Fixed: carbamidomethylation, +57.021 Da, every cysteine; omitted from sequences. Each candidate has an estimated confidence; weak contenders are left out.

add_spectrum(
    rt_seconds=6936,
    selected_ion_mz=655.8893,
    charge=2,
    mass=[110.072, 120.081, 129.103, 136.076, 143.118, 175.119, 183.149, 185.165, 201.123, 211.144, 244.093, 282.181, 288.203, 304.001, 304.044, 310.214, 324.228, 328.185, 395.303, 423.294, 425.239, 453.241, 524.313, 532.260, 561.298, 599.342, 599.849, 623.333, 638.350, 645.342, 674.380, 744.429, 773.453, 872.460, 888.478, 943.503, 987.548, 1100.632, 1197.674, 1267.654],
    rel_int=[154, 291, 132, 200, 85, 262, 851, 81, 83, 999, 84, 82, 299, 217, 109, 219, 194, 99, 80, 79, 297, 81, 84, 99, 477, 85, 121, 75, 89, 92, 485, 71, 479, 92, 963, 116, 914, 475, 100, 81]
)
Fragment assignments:
| m/z | ion |
|---|---|
| 175.119 | y1 +R |
| 288.203 | y2 +I |
| 561.298 | y5 +GSE |
| 674.380 | y6 +L |
| 773.453 | y7 +V |
| 888.478 | y8 +D |
| 987.548 | y9 +V |
| 1100.632 | y10 +L |
| 1197.674 | y11 +P |
| 599.342 | y11 2+ |
| 211.144 | b2 +LP |
| 324.228 | b3 +L |
| 423.294 | b4 +V |
| 183.149 | a2 |
| 395.303 | a4 |
| 310.214 | int PLV |
| 328.185 | int LVD |
| 425.239 | int PLVD |
| 599.849 | y11 2+ isotope |
Best hit: LPLVDVLGSEIR
Confidence: 99%
PTMs: none; Formula: C59H103N15O18; Monoisotopic mass: 1309.7606 Da; Share of listed intensity explained: 76%; Bond coverage: 9 of 11; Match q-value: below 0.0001; Organism: Helicobacter cinaedi; Precursor neutral mass: 1309.764 Da; Residues the ladder does not order: G8-E10

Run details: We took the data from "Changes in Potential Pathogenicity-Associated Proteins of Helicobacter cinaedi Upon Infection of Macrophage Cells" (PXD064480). Material from Helicobacter cinaedi CCUG 18818 = ATCC BAA-847 was analysed. Experimental condition: strain: ATCC BAA-847. Cleaved with trypsin. The data come from Q Exactive HF.